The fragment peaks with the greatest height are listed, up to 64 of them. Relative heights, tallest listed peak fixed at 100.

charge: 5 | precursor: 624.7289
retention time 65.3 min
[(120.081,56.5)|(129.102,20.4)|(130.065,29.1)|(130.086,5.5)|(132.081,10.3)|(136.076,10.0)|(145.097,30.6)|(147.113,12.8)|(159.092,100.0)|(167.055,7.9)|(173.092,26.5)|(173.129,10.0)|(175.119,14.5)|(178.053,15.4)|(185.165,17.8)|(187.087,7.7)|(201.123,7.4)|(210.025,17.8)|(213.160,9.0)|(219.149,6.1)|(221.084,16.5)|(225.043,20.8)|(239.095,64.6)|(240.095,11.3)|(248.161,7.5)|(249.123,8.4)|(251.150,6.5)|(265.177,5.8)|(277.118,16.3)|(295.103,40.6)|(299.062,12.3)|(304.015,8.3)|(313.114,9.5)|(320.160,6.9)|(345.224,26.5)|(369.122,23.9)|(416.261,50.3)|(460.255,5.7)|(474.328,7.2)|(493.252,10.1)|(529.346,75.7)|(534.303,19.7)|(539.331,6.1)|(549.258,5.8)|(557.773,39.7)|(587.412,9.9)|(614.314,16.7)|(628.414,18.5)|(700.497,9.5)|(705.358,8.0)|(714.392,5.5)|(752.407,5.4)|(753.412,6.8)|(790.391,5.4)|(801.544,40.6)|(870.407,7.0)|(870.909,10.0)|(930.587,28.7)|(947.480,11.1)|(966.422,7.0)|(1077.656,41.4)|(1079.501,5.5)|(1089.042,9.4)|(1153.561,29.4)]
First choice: LHQHNLQNEILSITHDPGEEWVLAGLR
Assignment confidence: 0.99
Runners-up: nothing close
PTMs: none
Formula: C138H215N41O42
Calculated monoisotopic mass: 3118.5948 Da
Precursor error: +4.3 ppm
Share of listed intensity explained: 36%
Source protein: Transducin-like enhancer protein 7 (TLE7, A0A1W2PR48)
Residues: 323-349
Residues whose order the peaks leave open: L1-H2, Q3-N8, L11-I13, T14-D16, P17-E19, G25-L26
Peak labels: imm W at 159.092, y1 at 175.119, b2 at 251.150, y5²⁺ at 265.177, y3 at 345.224, y4 at 416.261, b8²⁺ at 493.252, y5 at 529.346, b9-NH3²⁺ at 549.258, b9²⁺ at 557.773, b10²⁺ at 614.314, y6 at 628.414, y14²⁺ at 790.391, b16²⁺ at 947.480, b19²⁺ at 1089.042, b20²⁺ at 1153.561

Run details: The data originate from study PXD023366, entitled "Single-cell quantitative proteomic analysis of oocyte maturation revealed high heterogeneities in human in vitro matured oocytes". The analysed material came from Homo sapiens. Recorded for this sample: material: oocyte (single cell); time: metaphase II; treatment: in vitro maturation. Digestion protease: trypsin. Data were collected with HCD fragmentation on Q Exactive HF.